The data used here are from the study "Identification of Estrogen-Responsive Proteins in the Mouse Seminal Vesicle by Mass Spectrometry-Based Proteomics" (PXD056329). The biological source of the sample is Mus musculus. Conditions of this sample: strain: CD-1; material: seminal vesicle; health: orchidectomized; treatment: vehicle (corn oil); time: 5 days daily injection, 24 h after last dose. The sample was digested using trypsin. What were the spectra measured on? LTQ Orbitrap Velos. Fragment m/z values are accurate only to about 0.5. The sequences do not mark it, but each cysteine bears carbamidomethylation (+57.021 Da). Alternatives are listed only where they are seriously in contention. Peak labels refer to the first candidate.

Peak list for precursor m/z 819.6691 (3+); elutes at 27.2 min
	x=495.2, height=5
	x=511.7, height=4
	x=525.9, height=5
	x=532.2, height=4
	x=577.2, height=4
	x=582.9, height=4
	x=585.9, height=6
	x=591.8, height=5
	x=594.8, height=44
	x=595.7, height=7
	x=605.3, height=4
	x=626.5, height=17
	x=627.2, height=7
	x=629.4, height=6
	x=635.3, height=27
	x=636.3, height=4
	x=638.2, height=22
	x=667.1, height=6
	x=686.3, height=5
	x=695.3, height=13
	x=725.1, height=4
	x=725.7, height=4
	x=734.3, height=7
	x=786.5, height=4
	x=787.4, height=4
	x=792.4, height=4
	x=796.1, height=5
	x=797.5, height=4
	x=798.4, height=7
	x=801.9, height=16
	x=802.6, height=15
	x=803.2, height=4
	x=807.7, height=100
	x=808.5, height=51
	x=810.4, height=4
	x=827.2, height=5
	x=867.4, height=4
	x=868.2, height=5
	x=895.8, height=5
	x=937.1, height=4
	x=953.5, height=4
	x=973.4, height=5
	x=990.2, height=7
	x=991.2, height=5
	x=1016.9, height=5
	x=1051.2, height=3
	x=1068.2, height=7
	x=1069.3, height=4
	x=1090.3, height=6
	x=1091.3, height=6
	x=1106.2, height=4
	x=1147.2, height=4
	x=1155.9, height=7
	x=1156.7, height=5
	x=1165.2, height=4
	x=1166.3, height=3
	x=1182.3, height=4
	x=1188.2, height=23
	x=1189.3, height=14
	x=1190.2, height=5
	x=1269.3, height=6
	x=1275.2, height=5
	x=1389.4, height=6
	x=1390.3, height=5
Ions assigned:
594.8: y9²⁺
626.5: b12-H2O²⁺ or b12-NH3²⁺
635.3: b12²⁺
638.2: y10²⁺
667.1: y5
695.3: y11²⁺
734.3: b14²⁺
827.2: y6
868.2: b8
895.8: b16²⁺
990.2: y7
991.2: y7 M+1
1016.9: b18²⁺
1068.2: b10
1069.3: b10 M+1
1090.3: b19²⁺
1091.3: y8
1182.3: b11
1188.2: y9
1189.3: y9 M+1
1269.3: b12
1389.4: y11
1390.3: y11 M+1
Ranked matches:
  QHMDPDGSSINSPTYCNQM[+15.9949]MK, moderate
  QHMDPDGSSINSPTYCNQMM[+15.9949]K, very weak
Positional isomers that this scan does not fully resolve.
Precursor neutral mass: 2455.985 Da